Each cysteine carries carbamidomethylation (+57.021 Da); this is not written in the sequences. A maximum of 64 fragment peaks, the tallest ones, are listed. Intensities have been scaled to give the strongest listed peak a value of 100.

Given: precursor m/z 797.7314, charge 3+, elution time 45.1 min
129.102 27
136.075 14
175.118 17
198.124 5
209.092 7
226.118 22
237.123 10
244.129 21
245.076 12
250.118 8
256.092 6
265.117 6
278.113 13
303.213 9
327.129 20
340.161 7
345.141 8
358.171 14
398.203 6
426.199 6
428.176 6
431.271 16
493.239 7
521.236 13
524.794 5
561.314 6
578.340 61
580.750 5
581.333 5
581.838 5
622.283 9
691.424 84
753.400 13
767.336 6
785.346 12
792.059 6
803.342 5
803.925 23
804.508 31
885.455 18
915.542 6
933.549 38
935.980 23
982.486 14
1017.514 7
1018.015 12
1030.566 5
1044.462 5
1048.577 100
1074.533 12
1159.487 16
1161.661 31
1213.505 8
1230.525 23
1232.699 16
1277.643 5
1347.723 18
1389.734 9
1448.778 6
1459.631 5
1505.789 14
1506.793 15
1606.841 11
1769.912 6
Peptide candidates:
- DKNYTYTGTDAIDEIIFQKR	99%
Chemical formula: C106H163N27O36
Monoisotopic mass: 2390.1754 Da
Precursor error: -1.3 ppm
Matched intensity: 87%
Bond coverage: 18 of 19
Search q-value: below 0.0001
Stretches of unproven order: D1-K2
Ion assignments: y1 175.118 | y2 303.213 | y3 431.271 | y4 578.340 | y5 691.424 | y6 804.508 | y7 933.549 | y8 1048.577 | y8²⁺ 524.794 | y9 1161.661 | y9²⁺ 581.333 | y10 1232.699 | y11 1347.723 | y12 1448.778 | y13 1505.789 | y13²⁺ 753.400 | y14 1606.841 | y14²⁺ 803.925 | y15 1769.912 | y15²⁺ 885.455 | y16²⁺ 935.980 | y17²⁺ 1017.514 | y18²⁺ 1074.533 | b2 244.129 | b3 358.171 | b4 521.236 | b5 622.283 | b6 785.346 | b9 1044.462 | b10 1159.487 | b11 1230.525 | y4-NH3 561.314 | y7-H2O 915.542 | y8-H2O 1030.566 | b2-H2O 226.118 | b3-H2O 340.161 | b6-H2O 767.336 | b11-NH3 1213.505 | a4 493.239 | precursor-NH3³⁺ 792.059 | int YT-CO 237.123 | int DE 245.076 | int NY-CO 250.118 | int YT 265.117 | int NY 278.113 | int GTDA 345.141 | Y immonium 136.075 | y9²⁺ M+1 581.838 | y17²⁺ M+1 1018.015 | y13 M+1 1506.793

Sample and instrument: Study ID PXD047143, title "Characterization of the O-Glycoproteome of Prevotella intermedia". Sampled organism(s): Prevotella intermedia ATCC 25611 = DSM 20706. Conditions of this sample: strain: ATCC 25611. The sample was digested using trypsin. Spectrometer: Orbitrap Fusion Lumos.